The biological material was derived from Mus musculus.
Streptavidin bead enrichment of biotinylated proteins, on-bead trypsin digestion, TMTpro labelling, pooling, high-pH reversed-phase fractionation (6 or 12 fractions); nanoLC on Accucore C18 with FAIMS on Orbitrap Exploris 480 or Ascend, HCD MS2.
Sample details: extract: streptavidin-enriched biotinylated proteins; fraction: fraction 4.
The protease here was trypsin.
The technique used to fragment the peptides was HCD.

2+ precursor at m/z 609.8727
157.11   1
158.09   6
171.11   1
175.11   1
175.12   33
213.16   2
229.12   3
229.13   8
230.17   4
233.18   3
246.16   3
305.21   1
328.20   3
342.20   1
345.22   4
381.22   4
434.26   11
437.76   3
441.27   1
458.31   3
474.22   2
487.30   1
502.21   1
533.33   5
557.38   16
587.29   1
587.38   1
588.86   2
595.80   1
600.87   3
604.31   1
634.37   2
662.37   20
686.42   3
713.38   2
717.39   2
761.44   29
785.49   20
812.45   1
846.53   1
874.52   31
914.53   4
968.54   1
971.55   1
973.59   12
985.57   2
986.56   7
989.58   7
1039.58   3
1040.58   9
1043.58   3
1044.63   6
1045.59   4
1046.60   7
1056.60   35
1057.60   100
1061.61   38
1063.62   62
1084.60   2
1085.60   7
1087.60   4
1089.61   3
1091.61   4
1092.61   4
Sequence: [TMTpro]-EVEVLVAR [confident]
Modified residues: a TMTpro tag on the N-terminus; Molecular formula: C48[13C]7H96N12[15N]2O16; Monoisotopic mass: 1217.7304 Da; Precursor error: +0.3 ppm; Explained intensity: 39%; Protein match: Brevican core protein (Bcan, Q61361); Protein positions: 86-93
Explained peaks: 175.12 -> y1; 874.52 -> b5; 761.44 -> b4; 662.37 -> b3; 785.49 -> y7; 557.38 -> y5; 973.59 -> b6; 434.26 -> b1; 229.13 -> y2-NH3; 158.09 -> y1-NH3; 1044.63 -> b7; 533.33 -> b2; 345.22 -> y3; 458.31 -> y4; 686.42 -> y6; 600.87 -> prec-H2O^2; 246.16 -> y2; 328.20 -> y3-NH3; 634.37 -> a3; 342.20 -> internal-EVL; 846.53 -> a5; 441.27 -> internal-VEVL; 157.11 -> y1-H2O; 305.21 -> tag ion